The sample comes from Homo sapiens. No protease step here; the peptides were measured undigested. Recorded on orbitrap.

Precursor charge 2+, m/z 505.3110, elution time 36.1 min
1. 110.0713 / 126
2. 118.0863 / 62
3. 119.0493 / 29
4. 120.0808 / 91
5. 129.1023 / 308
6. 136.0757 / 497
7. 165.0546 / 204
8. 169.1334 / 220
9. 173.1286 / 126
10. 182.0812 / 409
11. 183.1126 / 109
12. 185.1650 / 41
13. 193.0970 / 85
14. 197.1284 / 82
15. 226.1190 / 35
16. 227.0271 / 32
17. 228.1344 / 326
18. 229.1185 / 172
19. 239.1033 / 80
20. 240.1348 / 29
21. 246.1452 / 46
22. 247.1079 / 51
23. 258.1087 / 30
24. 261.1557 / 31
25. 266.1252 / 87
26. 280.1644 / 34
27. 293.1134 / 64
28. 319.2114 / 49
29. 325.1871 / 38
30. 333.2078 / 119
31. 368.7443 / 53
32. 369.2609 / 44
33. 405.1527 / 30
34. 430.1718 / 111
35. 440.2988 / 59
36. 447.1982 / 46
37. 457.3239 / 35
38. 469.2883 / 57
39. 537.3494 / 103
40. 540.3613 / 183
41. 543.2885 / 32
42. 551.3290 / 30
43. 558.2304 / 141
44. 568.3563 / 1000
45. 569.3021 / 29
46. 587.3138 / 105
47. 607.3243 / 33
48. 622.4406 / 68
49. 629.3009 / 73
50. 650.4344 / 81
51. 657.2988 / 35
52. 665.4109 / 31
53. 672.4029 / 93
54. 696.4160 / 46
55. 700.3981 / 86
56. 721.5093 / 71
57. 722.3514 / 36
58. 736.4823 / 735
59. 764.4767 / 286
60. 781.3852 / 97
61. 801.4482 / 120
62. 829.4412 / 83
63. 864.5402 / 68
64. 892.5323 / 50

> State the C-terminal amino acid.
Valine (V)

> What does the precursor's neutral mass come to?
Evaluating 2 × (m/z − 1.00728) gives 1008.607 Da.

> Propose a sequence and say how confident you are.
1) VLRAQPVQV	very high, 99%

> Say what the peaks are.
y1 (118.0863), a2 (185.1650), y2-H2O (228.1344), y2-NH3 (229.1185), y2 (246.1452), QPV internal (325.1871), b6 2+ (333.2078), b3 (369.2609), b4 (440.2988), LRAQ internal (469.2883), a5 (540.3613), b5-NH3 (551.3290), b5 (568.3563), b6 (665.4109), a7 (736.4823), b7 (764.4767), a8 (864.5402), b8 (892.5323)

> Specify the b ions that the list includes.
b3, b4, b5, b6, b7 and b8.

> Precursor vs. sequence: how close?
The deviation from the calculated m/z of 505.3113 is -0.6 ppm.

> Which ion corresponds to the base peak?
Assignment for m/z 568.3563: b5, i.e. the first 5 residues (VLRAQ), charge 1+.

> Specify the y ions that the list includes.
y1 and y2.